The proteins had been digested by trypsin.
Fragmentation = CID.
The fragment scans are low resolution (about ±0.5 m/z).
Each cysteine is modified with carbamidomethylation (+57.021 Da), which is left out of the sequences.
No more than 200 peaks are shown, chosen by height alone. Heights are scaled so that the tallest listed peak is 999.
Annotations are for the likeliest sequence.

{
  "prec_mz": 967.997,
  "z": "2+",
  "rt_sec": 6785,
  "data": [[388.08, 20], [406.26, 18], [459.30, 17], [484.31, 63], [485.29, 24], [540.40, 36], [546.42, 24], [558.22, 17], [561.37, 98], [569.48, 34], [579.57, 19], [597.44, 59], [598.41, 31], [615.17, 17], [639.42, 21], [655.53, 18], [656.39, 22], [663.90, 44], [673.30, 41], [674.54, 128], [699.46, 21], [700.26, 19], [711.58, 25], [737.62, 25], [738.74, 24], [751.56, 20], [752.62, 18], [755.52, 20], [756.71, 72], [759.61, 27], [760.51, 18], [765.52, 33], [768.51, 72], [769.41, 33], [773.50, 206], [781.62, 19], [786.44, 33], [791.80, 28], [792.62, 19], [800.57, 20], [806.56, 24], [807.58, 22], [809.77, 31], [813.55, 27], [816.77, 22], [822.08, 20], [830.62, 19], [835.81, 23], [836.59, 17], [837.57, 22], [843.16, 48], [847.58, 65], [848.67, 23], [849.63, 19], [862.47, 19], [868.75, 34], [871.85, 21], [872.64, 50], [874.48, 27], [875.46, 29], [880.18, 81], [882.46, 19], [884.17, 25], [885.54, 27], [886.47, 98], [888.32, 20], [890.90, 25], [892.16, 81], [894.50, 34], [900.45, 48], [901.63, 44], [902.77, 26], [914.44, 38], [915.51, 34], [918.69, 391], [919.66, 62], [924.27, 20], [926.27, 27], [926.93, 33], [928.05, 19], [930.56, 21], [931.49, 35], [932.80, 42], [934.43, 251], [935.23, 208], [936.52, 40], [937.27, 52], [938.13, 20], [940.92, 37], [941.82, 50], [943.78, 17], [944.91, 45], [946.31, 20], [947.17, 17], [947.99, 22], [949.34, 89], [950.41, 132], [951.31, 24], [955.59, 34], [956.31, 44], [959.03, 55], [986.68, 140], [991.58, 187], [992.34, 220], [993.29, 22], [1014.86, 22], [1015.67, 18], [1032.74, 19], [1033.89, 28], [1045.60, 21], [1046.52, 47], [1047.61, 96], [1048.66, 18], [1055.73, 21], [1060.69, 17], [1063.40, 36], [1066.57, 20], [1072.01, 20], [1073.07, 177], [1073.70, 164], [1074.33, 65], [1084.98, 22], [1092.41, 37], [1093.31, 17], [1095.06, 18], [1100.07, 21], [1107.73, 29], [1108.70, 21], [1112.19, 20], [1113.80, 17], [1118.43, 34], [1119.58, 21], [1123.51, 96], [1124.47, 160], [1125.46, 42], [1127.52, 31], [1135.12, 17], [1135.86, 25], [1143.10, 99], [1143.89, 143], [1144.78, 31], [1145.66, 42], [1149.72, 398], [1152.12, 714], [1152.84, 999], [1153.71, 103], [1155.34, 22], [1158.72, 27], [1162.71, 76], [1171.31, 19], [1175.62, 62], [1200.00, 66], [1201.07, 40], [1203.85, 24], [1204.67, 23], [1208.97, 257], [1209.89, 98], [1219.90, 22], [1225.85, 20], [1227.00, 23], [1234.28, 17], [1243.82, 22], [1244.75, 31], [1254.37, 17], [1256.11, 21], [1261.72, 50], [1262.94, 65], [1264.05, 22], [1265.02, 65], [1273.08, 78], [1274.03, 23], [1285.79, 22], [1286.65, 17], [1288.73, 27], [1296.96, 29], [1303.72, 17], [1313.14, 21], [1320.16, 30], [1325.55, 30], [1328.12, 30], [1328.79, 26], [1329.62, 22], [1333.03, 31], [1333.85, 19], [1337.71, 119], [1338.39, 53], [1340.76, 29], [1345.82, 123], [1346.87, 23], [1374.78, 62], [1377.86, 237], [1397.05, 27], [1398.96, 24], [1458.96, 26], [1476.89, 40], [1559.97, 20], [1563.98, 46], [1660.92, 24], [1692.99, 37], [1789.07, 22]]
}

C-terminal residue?
That is lysine (K).

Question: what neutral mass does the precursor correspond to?
That works out to 1933.979 Da: (m/z − 1.00728) × 2.

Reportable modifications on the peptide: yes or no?
No.

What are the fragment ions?
b5-H2O	540.40
y6	561.37
b6	673.30
y7	674.54
b7-H2O	768.51
y8	773.50
b7	786.44
y9	872.64
b8-H2O	931.49
b8	949.34
y10	986.68
b9-H2O	1045.60
b9-NH3	1046.52
b10-NH3	1145.66
y11	1149.72
b10	1162.71
b11	1261.72
b12	1374.78
y13	1377.86
y14	1476.89
y15	1563.98
b15	1660.92
y16	1692.99

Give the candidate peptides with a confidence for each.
{"NQESVDIYNVVINATGAK": "99%"}

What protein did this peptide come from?
Uncharacterized protein (NWMN_1663, A0A0H3K928), residues 386 to 403.